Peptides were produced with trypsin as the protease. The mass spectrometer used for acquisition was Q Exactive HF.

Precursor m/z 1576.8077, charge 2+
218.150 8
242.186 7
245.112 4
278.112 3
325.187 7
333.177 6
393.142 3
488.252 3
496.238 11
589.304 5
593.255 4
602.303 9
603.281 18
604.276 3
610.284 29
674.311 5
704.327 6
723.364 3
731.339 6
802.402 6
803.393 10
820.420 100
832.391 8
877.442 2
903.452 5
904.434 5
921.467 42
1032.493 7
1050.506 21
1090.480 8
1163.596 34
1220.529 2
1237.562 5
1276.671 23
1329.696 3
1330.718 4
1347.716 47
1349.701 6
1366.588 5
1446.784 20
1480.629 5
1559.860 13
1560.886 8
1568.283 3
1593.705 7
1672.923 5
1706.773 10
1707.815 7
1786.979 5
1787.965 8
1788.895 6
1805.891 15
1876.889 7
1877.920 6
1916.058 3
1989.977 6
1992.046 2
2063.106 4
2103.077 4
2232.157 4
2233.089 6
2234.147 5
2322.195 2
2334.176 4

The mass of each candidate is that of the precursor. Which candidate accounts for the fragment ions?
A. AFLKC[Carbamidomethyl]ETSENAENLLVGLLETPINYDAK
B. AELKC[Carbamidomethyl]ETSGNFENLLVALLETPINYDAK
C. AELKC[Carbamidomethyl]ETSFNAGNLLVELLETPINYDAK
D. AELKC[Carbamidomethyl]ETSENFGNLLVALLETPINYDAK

B fits best.

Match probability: 0.90
Fragment annotation: y2 218.150, int. LK 242.186, int. NY 278.112, int. PIN 325.187, y3 333.177, int. NYD 393.142, int. PINY 488.252, y4 496.238, y5-NH3 593.255, b5 602.303, int. PINYD 603.281, y5 610.284, int. PINYDA 674.311, y6 723.364, b6 731.339, y7-H2O 802.402, y7-NH3 803.393, y7 820.420, b7 832.391, b16++ 903.452, y8-NH3 904.434, y8 921.467, y9-H2O 1032.493, y9 1050.506, b10 1090.480, y10 1163.596, b11-NH3 1220.529, b11 1237.562, y11 1276.671, y12-H2O 1329.696, y12 1347.716, b12 1366.588, y13 1446.784, b13 1480.629, y14 1559.860, precursor-NH3++ 1568.283, b14 1593.705, y15 1672.923, b15 1706.773, y16 1786.979, b16 1805.891, b17 1876.889, y17 1916.058, b18 1989.977, y18 2063.106, b19 2103.077, b20 2232.157, y20 2234.147